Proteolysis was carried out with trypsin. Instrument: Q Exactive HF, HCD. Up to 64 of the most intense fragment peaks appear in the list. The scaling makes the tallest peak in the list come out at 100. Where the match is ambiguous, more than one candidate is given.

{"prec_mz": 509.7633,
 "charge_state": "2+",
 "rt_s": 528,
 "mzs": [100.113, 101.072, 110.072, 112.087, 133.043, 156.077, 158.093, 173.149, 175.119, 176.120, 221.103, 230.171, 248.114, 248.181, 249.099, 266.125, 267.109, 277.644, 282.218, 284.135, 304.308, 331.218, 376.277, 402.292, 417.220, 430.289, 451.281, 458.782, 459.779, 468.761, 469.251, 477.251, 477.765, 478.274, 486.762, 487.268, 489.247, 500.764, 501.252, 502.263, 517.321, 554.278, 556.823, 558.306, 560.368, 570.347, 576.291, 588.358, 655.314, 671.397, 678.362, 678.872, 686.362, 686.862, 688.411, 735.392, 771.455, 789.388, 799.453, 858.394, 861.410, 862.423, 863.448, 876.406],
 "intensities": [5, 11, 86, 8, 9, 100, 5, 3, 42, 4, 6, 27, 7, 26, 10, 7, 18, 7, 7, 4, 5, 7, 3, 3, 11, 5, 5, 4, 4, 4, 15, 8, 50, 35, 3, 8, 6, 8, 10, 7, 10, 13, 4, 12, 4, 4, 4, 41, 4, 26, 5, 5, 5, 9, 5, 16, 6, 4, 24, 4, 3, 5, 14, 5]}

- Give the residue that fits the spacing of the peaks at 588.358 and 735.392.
  Between the peaks lies a gap of 147.034, matching methionine (M) with oxidation, for which the residue mass is 147.035.

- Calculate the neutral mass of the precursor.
  Taking the proton mass 1.00728 off the m/z and then multiplying by 2 gives 1017.512 Da.

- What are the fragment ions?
  y1 +H (156.077), y2 +Q (284.135), b1 +[TMT6plex]-T (331.218), b2 +V (430.289), b3 +S (517.321), b4 +A (588.358), b5 +M[Oxidation] (735.392), b6 +Q (863.448), y2-H2O (266.125), y2-NH3 (267.109), b4-H2O (570.347), b5-CH4SO (671.397), b6-CH4SO (799.453), a2 (402.292), p-CH4SO++ (477.765), p-H2O++ (500.764), p-NH3++ (501.252), immonium Q (101.072), immonium H (110.072), whole tag (230.171)

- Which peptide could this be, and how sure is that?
  [TMT6plex]-TVSAM[Oxidation]QH
Assignment confidence: confident, 99%

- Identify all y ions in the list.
  y1 and y2.